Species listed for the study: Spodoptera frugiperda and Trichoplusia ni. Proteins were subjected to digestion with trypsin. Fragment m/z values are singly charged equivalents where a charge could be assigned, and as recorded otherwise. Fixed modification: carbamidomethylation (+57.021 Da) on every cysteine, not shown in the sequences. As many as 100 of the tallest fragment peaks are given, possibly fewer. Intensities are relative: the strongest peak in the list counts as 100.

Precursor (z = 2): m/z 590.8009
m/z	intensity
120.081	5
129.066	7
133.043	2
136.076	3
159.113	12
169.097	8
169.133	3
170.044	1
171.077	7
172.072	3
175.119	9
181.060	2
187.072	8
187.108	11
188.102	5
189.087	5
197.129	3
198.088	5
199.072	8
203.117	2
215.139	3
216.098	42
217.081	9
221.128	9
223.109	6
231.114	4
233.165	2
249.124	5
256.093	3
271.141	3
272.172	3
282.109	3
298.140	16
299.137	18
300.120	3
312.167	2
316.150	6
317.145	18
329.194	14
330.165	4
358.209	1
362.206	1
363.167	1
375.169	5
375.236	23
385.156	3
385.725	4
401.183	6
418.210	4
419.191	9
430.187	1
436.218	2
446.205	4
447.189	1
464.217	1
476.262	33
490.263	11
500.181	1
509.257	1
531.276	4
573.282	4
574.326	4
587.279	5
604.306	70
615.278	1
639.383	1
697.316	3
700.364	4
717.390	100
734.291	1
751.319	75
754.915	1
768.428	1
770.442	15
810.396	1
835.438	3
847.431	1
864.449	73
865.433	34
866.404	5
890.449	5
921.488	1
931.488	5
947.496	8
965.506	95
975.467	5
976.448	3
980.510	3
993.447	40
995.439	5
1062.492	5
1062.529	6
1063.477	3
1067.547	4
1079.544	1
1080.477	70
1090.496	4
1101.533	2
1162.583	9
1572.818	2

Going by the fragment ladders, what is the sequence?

Precursor (2+) at m/z 590.8009: neutral mass 1179.587 Da.

For the y series, read from the C-terminus and start from water plus a proton (19.018):
y1 175.119: +156.101 = R
y3 375.236: +200.117 = perhaps L/I + S, or T + V (order unknown)
y4 490.263: +115.027 = D
y5 604.306: +114.043 = N
y6 717.390: +113.084 = L/I
y8 965.506: +248.116 = perhaps F + T (order unknown)
y9 1079.544: +114.038 = N
The gap from the last y ion to the whole peptide (MH+) is 101.05, which corresponds to T

b series, read from the N-terminus, beginning at a proton (1.007):
b2 216.098: +215.091 = perhaps N + T, or Q + S (order unknown)
b3 317.145: +101.047 = T
b4 464.217: +147.072 = F

These steps get as far as TNTFLND{200.117}R, leaving the gaps open. L = Leu or Ile.

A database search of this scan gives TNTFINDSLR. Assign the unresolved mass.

SL weighs 200.116, for the gap of 200.117.
Total: 1179.588 Da calculated, 1179.587 Da from the precursor.

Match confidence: confident, 99%
Annotation: 717.390 y6, 965.506 y8, 604.306 y5, 216.098 b2, 375.236 y3, 299.137 b3-H2O, 317.145 b3, 298.140 int. DSL-H2O, 490.263 y4, 175.119 y1, 221.128 int. TF-CO, 199.072 b2-NH3, 947.496 y8-H2O, 316.150 int. DSL, 1062.529 y9-NH3, 188.102 a2, 249.124 int. TF, 587.279 y5-NH3, 120.081 immonium F, 198.088 b2-H2O, 531.276 y9-H2O++, 446.205 b4-H2O, 231.114 int. TF-H2O, 700.364 y6-NH3, 300.120 b3-NH3, 436.218 a4, 447.189 b4-NH3, 464.217 b4, 1079.544 y9, 847.431 y7-NH3, 363.167 int. NTF, 358.209 y3-NH3, 362.206 int. TFI